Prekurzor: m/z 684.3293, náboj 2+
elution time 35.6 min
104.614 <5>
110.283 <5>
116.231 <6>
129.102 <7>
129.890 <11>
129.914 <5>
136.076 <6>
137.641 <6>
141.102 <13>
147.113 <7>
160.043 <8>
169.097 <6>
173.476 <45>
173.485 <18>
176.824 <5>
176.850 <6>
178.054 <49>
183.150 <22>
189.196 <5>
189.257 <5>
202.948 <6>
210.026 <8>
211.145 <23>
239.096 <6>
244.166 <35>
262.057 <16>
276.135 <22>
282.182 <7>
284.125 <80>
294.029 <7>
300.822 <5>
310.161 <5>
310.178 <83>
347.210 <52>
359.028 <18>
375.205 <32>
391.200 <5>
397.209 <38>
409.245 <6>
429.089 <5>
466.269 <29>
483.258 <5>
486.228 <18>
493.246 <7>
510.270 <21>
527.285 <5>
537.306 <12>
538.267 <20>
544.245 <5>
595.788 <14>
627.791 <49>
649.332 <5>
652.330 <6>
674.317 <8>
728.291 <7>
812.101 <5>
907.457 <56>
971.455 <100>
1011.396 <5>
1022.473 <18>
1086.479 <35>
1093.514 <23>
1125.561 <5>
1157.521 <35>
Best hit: LPADPAEM[+15.9949]GPEPK (confidence 0.99)
PTMs: oxidation on M8
Chemical formula: C59H94N14O21S
Monoisotopic mass: 1366.6439 Da
Backbone bonds with an ion: 8 of 12
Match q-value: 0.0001
Neutral mass: 1366.644 Da
Peaks accounted for: y1-18 = 129.102, y1 = 147.113, a2 = 183.150, b2 = 211.145, y2 = 244.166, b3 = 282.182, PAD internal = 284.125, b4 = 397.209, y9(2+) = 486.228, y5 = 527.285, y12-64(2+) = 595.788, y12(2+) = 627.791, precursor-64(2+) = 652.330, y6 = 674.317, y9-64 = 907.457, y9 = 971.455, y10 = 1086.479, y11-64 = 1093.514, y11 = 1157.521

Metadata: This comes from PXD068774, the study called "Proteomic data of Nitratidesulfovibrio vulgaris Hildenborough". Derived from Nitratidesulfovibrio vulgaris str. Hildenborough. Sample details: strain: Hildenborough DSM 644; material: whole cell pellet; treatment: no sulfamethoxazole; dose: 0 µM; medium: hydrogen, acetate, sulfate; time: day 31, late stationary phase; extract: tryptic digest of crude extract. Peptides were generated by digestion with trypsin. Setup: Orbitrap Fusion, HCD.